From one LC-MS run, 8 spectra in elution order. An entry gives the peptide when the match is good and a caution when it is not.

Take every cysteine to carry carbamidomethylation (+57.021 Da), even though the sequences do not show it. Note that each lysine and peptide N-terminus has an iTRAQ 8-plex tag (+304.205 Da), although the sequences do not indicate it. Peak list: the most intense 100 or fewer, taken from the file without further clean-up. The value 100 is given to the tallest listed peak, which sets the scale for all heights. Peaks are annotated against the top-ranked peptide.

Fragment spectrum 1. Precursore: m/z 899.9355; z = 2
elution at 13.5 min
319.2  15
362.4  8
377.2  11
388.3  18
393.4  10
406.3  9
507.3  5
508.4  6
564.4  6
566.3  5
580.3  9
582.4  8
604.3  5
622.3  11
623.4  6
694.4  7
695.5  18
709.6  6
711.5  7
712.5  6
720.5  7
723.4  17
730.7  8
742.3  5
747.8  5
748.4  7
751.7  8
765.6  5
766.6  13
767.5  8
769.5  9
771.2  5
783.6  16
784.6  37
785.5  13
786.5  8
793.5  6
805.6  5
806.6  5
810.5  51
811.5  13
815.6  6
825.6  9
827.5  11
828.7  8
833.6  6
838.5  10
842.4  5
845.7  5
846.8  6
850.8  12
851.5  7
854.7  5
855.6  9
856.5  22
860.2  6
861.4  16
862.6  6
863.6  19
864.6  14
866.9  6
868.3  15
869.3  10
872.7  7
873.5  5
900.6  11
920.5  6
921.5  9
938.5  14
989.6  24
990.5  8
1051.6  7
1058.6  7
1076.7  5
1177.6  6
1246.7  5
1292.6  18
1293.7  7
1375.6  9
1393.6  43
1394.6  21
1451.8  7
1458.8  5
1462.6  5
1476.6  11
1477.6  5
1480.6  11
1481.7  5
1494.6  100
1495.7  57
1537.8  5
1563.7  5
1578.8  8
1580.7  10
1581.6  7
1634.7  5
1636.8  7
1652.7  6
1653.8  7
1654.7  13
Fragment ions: 319.2 is y3 +GSR | 622.3 is y6 +SSE | 723.4 is y7 +T | 362.4 is y7^2 | 810.5 is y8 +S | 938.5 is y9 +Q | 1051.6 is y10 +L | 1292.6 is y13 +D(-h2o)GS | 1393.6 is y14 +T | 406.3 is b1 +T | 507.3 is b2 +T | 748.4 is b5 +D(-h2o)GS | 861.4 is b6 +L | 989.6 is b7 +Q | 1076.7 is b8 +S | 1480.6 is b12 | 1537.8 is b13 +G | 920.5 is y9-H2O | 921.5 is y9-NH3 | 1375.6 is y14-H2O | 1058.6 is b8-H2O | 1246.7 is b10-H2O | 720.5 is a5 | 833.6 is a6 | 623.4 is y6 iso1 | 811.5 is y8 iso1 | 862.6 is b6 iso1 | 990.5 is b7 iso1 | 1293.7 is y13 iso1 | 1394.6 is y14 iso1 | 1481.7 is b12 iso1
Possible identities:
#1 TTD(-h2o)GSLQSTSSEGSR: medium
#2 TTDGS(-h2o)LQSTSSEGSR: very low
#3 TT(-h2o)DGSLQSTSSEGSR: very low
The fragments leave the site open.

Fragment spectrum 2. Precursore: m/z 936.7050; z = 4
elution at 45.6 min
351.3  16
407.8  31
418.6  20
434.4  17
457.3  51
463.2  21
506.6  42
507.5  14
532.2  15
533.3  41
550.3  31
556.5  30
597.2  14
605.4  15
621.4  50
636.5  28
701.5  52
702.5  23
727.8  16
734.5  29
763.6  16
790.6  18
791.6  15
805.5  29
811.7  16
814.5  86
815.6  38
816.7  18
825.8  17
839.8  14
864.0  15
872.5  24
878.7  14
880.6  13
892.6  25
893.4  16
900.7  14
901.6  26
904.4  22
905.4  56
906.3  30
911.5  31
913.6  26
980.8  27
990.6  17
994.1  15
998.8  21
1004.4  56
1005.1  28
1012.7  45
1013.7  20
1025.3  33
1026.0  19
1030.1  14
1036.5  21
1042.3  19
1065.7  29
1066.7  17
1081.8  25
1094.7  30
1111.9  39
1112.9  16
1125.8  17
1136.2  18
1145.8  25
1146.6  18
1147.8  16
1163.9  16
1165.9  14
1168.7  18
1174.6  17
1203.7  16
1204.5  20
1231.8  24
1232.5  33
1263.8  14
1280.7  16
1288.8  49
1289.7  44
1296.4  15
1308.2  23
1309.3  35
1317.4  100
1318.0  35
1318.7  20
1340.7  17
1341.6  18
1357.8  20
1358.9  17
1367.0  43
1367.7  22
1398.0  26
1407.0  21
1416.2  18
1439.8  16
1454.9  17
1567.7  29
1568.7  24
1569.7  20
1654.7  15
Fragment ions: 463.2 is y3 +CQR | 550.3 is y4 +S | 621.4 is y5 +A | 734.5 is y6 +L | 805.5 is y7 +A | 1025.3 is y18^2 | 1081.8 is y19^2 +I | 1145.8 is y20^2 +Q | 1231.8 is y22^2 +N(deam)G | 1288.8 is y23^2 +N | 1317.4 is y24^2 +G | 1367.0 is y25^2 +V | 911.5 is y25^3 | 1416.2 is y26^2 +V | 533.3 is b2 +NN | 701.5 is b4 +PA | 814.5 is b5 +I | 913.6 is b6 +V | 1012.7 is b7 +V | 1111.9 is b8 +V | 1168.7 is b9 +G | 1454.9 is b12 +NN(deam)G | 702.5 is b4 iso1 | 815.6 is b5 iso1 | 1013.7 is b7 iso1 | 1112.9 is b8 iso1
Possible identities:
#1 NNPAIVVVGNN(deam)GQINYDHQNDGATQALASCQR: low
#2 NNPAIVVVGNNGQIN(deam)YDHQNDGATQALASCQR: very low
#3 NNPAIVVVGNNGQINYDHQNDGATQ(deam)ALASCQR: very low
#4 NNPAIVVVGN(deam)NGQINYDHQNDGATQALASCQR: very low
The fragments leave the site open.

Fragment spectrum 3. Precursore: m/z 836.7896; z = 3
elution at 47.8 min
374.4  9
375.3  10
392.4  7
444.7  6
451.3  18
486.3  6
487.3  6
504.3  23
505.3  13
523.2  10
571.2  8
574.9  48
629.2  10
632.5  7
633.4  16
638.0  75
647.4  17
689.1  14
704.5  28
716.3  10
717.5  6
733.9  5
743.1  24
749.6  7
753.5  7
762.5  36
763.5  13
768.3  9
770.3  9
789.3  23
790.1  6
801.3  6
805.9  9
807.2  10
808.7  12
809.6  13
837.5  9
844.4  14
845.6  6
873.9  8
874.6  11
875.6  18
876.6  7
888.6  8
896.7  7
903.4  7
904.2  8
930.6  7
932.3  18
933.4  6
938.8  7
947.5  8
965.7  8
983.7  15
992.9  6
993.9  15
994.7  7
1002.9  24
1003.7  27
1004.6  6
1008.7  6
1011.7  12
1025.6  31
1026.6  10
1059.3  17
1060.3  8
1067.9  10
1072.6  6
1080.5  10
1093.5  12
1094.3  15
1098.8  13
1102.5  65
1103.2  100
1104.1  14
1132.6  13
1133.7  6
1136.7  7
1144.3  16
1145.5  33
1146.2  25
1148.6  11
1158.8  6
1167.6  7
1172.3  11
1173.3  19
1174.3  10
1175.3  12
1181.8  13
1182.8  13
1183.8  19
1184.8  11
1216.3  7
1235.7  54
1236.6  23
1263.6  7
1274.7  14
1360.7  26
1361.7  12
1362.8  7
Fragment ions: 375.3 is y3 +SLR | 504.3 is y4 +E | 716.3 is y6 +DD(-h2o) | 1148.6 is y7 +K | 574.9 is y7^2 | 1263.6 is y8 +D | 632.5 is y8^2 | 689.1 is y9^2 +L | 753.5 is y10^2 +E | 873.9 is y12^2 +IQ | 938.8 is y13^2 +E | 392.4 is b1 +S | 633.4 is b3 +IQ | 762.5 is b4 +E | 875.6 is b5 +I | 1003.7 is b6 +Q | 1132.6 is b7 +E | 1360.7 is b9 +LD | 1067.9 is b13^2 | 1167.6 is b15^2 +SL | 486.3 is y4-H2O | 1002.9 is y14^2 or b12^2 | 1102.5 is b14-H2O^2 or b14-NH3^2 | 717.5 is y6 iso1 | 763.5 is b4 iso1 | 876.6 is b5 iso1 | 1004.6 is b6 iso1 | 1133.7 is b7 iso1 | 1361.7 is b9 iso1
Possible identities:
#1 SIQEIQELDKDD(-h2o)ESLR: low
#2 SIQEIQELDKD(-h2o)DESLR: low
#3 SIQEIQELDKDDE(-h2o)SLR: very low
The fragments leave the site open.

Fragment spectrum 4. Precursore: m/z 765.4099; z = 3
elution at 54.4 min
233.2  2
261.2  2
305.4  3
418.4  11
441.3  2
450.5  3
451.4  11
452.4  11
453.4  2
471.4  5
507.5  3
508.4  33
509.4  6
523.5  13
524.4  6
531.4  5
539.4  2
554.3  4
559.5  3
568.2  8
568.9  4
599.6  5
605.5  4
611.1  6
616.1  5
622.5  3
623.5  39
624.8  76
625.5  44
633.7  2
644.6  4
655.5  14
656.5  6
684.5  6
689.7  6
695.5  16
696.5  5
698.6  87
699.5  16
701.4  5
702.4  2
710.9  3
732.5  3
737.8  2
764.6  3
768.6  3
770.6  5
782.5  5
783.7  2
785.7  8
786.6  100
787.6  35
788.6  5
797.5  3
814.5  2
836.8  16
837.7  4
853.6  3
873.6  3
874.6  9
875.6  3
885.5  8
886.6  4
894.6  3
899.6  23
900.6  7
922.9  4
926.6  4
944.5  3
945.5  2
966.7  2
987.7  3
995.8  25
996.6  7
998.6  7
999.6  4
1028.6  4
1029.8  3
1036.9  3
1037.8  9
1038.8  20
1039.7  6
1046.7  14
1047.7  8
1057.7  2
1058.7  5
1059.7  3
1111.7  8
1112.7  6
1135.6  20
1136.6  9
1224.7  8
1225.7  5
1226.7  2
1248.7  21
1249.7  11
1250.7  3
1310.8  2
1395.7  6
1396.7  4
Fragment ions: no ion series assigned
Possible identities: no confident match

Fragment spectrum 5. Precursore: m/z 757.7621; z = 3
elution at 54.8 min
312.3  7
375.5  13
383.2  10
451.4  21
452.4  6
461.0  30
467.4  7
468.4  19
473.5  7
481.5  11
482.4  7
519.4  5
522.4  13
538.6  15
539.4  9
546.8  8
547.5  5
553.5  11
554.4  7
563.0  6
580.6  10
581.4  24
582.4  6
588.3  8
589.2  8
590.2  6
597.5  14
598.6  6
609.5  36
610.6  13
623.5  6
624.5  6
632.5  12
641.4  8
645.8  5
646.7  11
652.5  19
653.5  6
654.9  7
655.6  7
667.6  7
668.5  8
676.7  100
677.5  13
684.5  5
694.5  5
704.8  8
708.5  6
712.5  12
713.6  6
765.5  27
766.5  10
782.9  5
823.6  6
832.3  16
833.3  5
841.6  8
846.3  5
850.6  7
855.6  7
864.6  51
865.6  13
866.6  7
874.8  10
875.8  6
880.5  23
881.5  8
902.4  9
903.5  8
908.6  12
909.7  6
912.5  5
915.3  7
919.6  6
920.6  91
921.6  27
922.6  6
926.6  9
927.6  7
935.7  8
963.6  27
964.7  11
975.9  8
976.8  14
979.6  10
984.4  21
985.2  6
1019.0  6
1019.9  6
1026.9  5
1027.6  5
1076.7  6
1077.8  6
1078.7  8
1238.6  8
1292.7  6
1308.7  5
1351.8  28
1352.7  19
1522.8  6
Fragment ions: no ion series assigned
Possible identities: unidentified

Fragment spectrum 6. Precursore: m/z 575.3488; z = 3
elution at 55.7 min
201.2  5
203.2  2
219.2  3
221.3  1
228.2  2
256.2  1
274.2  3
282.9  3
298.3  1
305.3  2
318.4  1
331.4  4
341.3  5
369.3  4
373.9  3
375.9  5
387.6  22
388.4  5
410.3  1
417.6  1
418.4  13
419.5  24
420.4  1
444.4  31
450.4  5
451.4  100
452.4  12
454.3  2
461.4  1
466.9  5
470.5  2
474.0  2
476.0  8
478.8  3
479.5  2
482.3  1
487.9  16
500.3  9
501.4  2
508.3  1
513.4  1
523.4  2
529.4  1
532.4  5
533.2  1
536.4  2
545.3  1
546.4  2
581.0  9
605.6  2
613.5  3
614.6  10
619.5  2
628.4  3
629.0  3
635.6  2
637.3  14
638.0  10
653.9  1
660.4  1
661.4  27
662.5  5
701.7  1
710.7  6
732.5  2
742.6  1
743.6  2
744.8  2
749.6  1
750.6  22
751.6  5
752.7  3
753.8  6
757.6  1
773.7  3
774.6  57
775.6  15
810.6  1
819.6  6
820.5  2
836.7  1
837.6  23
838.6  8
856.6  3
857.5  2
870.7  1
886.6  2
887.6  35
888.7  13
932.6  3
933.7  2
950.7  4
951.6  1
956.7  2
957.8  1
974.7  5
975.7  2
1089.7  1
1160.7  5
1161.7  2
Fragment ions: 451.4 is y1 +K | 282.9 is y2^2 +L | 635.6 is y3 +A | 750.6 is y4 +N(deam) | 375.9 is y4^2 | 837.6 is y5 +S | 419.5 is y5^2 | 950.7 is y6 +L | 476.0 is y6^2 | 418.4 is b1 +I | 661.4 is b3 +NE | 774.6 is b4 +I | 887.6 is b5 +L | 444.4 is b5^2 | 974.7 is b6 +S | 487.9 is b6^2 | 1160.7 is b8 +N(deam)A | 581.0 is b8^2 | 637.3 is b9^2 +L | 819.6 is y5-H2O | 932.6 is y6-H2O | 956.7 is b6-H2O | 536.4 is b7-H2O^2 | 452.4 is y1 iso1 | 662.5 is b3 iso1 | 751.6 is y4 iso1 | 775.6 is b4 iso1 | 820.5 is y5-H2O iso1 | 838.6 is y5 iso1 | 888.7 is b5 iso1 | 933.7 is y6-H2O iso1 | 951.6 is y6 iso1 | 957.8 is b6-H2O iso1 | 975.7 is b6 iso1 | 1161.7 is b8 iso1
Possible identities:
#1 INEILSN(deam)ALK: high
Matched intensity: 72%; Backbone bonds with an ion: 8 of 9; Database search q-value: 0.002; Order not fixed by the main ion series: N2-E3

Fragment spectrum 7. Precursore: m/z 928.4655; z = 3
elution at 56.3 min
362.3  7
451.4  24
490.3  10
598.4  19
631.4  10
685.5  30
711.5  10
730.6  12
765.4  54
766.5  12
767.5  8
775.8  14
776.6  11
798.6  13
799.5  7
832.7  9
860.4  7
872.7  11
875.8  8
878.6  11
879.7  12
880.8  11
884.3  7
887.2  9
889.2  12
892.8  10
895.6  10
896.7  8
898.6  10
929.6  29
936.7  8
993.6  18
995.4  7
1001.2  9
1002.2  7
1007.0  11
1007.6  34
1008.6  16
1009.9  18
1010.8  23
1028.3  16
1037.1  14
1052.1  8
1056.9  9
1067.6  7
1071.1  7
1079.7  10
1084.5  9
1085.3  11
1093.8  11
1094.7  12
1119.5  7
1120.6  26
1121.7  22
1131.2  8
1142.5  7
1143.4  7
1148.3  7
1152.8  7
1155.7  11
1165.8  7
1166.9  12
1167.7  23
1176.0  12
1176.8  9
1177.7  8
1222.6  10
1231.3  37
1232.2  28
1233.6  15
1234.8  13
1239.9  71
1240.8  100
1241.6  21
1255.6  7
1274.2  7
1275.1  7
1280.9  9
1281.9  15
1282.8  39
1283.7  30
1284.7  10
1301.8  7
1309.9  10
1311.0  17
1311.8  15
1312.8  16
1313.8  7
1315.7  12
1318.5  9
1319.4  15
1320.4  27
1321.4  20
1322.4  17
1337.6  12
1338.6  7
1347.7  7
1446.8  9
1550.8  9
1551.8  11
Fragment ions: 451.4 is y1 +K | 598.4 is y2 +F | 711.5 is y3 +L | 798.6 is y4 +S | 1337.6 is y8 | 1550.8 is y10 +NV | 775.8 is y10^2 | 832.7 is y11^2 +I | 889.2 is y12^2 +L | 1067.6 is y15^2 +DLE | 362.3 is b1 +G | 490.3 is b2 +Q | 765.4 is b4 +CD | 878.6 is b5 +L | 1007.6 is b6 +E | 1120.6 is b7 +L | 1347.7 is b9 +IN | 1446.8 is b10 +V | 936.7 is b13^2 +CNE(na) | 993.6 is b14^2 +N | 1037.1 is b15^2 +S | 1093.8 is b16^2 +L | 860.4 is b5-H2O | 766.5 is b4 iso1 | 799.5 is y4 iso1 | 1008.6 is b6 iso1 | 1121.7 is b7 iso1 | 1338.6 is y8 iso1 | 1551.8 is y10 iso1
Possible identities:
#1 GQCDLELINVCNENSLFK, carrying a sodium ion in place of a proton (+21.982 Da) at an undetermined site: fairly high

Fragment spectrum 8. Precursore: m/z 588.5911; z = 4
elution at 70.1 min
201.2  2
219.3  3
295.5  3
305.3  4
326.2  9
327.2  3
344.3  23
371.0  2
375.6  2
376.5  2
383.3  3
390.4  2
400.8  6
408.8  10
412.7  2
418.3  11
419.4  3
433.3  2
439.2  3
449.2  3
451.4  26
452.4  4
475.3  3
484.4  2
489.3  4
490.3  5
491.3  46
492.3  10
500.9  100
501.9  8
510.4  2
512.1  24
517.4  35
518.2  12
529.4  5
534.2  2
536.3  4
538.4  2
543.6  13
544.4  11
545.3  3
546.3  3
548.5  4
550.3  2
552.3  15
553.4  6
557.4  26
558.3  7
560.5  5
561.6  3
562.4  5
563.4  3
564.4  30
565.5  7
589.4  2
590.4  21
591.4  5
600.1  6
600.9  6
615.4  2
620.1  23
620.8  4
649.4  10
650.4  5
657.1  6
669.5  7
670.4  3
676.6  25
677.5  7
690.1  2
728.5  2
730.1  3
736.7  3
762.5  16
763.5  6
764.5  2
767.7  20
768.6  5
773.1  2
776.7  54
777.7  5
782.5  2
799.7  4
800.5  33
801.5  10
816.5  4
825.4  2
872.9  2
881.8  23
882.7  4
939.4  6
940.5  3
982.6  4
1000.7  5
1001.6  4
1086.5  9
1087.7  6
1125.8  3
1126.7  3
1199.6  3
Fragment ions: 451.4 is y1 +K | 816.5 is y3 +FW(diox) | 408.8 is y3^2 | 1000.7 is y5 +PS | 500.9 is y5^2 | 557.4 is y6^2 +L | 776.7 is y10^2 | 881.8 is y12^2 +PL | 491.3 is b2 +AD | 344.3 is b4^2 +VP | 800.5 is b5 +L | 1125.8 is b8 +PLD | 620.1 is b9^2 +L | 676.6 is b10^2 +L | 767.7 is y10-H2O^2 | 562.4 is a3 | 492.3 is b2 iso1 | 801.5 is b5 iso1
Possible identities:
#1 ADVPLPLDLLPSFW(diox)K: fairly high
Matched intensity: 49%; Backbone bonds with an ion: 9 of 14; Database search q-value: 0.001; Order not fixed by the main ion series: A1-D2, P6-D8, P11-S12, F13-W14

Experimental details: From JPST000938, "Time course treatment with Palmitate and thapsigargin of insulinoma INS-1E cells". Source species: Rattus rattus. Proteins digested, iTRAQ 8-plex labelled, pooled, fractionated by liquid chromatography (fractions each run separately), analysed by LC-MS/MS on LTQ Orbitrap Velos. Experimental condition: material: INS-1E insulinoma cells; strain: INS-1E. For digestion, trypsin was used. MS/MS on LTQ Orbitrap Velos, fragmentation by CID. The fragment scans are low resolution (about ±0.5 m/z).